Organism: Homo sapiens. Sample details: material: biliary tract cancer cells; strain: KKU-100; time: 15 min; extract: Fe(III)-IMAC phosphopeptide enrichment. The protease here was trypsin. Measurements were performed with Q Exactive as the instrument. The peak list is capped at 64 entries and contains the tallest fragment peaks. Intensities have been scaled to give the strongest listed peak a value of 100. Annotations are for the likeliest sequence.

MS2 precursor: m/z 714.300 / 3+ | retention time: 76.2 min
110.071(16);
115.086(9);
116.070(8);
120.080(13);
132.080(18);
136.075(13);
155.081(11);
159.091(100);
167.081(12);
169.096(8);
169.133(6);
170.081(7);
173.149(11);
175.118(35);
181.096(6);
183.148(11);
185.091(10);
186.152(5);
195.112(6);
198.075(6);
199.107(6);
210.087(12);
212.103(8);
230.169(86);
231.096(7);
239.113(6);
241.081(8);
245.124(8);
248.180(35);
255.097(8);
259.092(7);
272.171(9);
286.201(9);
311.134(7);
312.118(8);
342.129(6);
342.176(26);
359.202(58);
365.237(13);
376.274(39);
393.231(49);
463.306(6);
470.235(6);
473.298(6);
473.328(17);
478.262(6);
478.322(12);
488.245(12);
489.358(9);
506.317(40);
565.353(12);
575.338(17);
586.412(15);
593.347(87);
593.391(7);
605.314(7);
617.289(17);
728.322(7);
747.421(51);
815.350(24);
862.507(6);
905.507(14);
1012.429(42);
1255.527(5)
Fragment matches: [(175.12, "y1 +R"), (359.20, "y3 +PS"), (488.25, "y4 +E"), (617.29, "y5 +E"), (393.23, "b1 +(+229.16)-Y"), (506.32, "b2 +L"), (593.35, "b3 +S"), (747.42, "b5 +PG"), (245.12, "y2-NH3"), (342.18, "y3-NH3"), (470.24, "y4-H2O"), (728.32, "y6-H2O"), (815.35, "y7-H3PO4"), (575.34, "b3-H2O"), (365.24, "a1"), (478.32, "a2"), (565.35, "a3"), (155.08, "int(PG)"), (167.08, "int(SP-H2O)"), (185.09, "int(SP)"), (231.10, "int(EE-CO)"), (241.08, "int(EE-H2O)"), (259.09, "int(EE)"), (136.08, "imm. Y"), (159.09, "imm. W"), (230.17, "tag ion")]
Ranked matches:
- (+229.16)-YLSPGWGS(+79.97)AS(+79.97)EEEPSR: 99%
Formula: C84[13C]4H132N21[15N]O36P2
Theoretical neutral mass: 2139.8754 Da
Matched intensity: 63%
Protein: La-related protein 6 (LARP6, Q9BRS8)
Protein positions: 49-64
Neutral mass: 2139.878 Da
Order not shown by the fragments: P4-G5, W6-E11, P14-S15